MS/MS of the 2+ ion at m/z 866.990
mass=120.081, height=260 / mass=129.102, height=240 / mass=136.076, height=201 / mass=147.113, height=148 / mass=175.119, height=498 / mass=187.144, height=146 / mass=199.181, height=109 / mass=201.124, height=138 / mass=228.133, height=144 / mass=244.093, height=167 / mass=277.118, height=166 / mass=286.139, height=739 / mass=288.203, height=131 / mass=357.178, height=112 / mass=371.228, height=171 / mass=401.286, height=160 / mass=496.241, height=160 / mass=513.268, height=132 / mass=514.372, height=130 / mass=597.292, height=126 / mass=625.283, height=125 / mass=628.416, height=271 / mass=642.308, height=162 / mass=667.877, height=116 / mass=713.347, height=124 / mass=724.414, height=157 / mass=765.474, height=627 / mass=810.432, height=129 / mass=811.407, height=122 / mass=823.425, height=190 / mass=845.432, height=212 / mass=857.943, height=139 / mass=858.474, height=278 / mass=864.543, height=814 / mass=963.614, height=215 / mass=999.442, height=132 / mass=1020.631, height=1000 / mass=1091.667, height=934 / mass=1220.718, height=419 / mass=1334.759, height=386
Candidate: LGDLNEAGVVHNLLIR
Conf.: confident, 99%
Not ruled out: none found
Mods: none; Intensity explained: 75%; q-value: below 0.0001; Source protein: Unconventional myosin-VIIb (Myo7b, Q99MZ6); Protein positions: 73-88; Stretches of unproven order: L1-D3
Matched peaks:
* 175.119 = y1 +R
* 288.203 = y2 +I
* 401.286 = y3 +L
* 514.372 = y4 +L
* 628.416 = y5 +N
* 765.474 = y6 +H
* 864.543 = y7 +V
* 963.614 = y8 +V
* 1020.631 = y9 +G
* 1091.667 = y10 +A
* 1220.718 = y11 +E
* 1334.759 = y12 +N
* 667.877 = y12++
* 724.414 = y13++ +L
* 286.139 = b3 +LGD
* 513.268 = b5 +LN
* 642.308 = b6 +E
* 713.347 = b7 +A
* 496.241 = b5-NH3
* 625.283 = b6-NH3
* 858.474 = parent-NH3++
* 228.133 = int. LN
* 244.093 = int. NE
* 357.178 = int. LNE

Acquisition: organism=Mus musculus. Conditions of this sample: strain: C57BL/6; material: jejunum enterocytes. Enzyme used for proteolysis: trypsin. Fragmentation | HCD.